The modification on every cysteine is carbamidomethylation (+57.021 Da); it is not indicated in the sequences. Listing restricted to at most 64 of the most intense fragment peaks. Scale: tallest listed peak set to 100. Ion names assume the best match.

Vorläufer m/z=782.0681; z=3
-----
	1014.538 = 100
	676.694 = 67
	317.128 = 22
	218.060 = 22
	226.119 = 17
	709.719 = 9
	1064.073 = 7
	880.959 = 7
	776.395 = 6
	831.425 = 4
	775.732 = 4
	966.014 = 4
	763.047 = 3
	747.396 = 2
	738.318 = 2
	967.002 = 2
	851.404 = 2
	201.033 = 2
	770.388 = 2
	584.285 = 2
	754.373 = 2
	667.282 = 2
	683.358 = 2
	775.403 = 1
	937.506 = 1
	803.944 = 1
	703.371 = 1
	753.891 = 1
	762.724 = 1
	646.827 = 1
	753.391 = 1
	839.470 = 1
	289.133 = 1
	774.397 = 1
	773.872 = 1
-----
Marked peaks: 667.28 -> y6, 738.32 -> y7 +A, 851.40 -> y8 +L, 646.83 -> y12²⁺, 703.37 -> y13²⁺ +L, 774.40 -> y15²⁺ +AA, 831.43 -> y16²⁺ +N, 880.96 -> y17²⁺ +V, 937.51 -> y18²⁺ +L, 966.01 -> y19²⁺ +G, 1014.54 -> y20²⁺ +P, 676.69 -> y20³⁺, 1064.07 -> y21²⁺ +V, 709.72 -> y21³⁺, 218.06 -> b2 +GC, 317.13 -> b3 +V, 584.29 -> b6 +PGL, 683.36 -> b7 +V, 747.40 -> b15²⁺, 803.94 -> b16²⁺ +L, 839.47 -> b17²⁺ +A, 289.13 -> a3, 776.40 -> prec-NH3³⁺
Matches:
  GCVPGLVNAALGREVLASSTCGR, probability 0.99
Molecular formula: C96H166N32O32S2
Precursor error: +1.6 ppm
Matched intensity: 87%
Stretches of unproven order: G1-C2, G12-V15, S18-R23

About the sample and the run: Sample conditions: run type: standard. Peptide fragmentation: HCD. Source: synthetic peptides.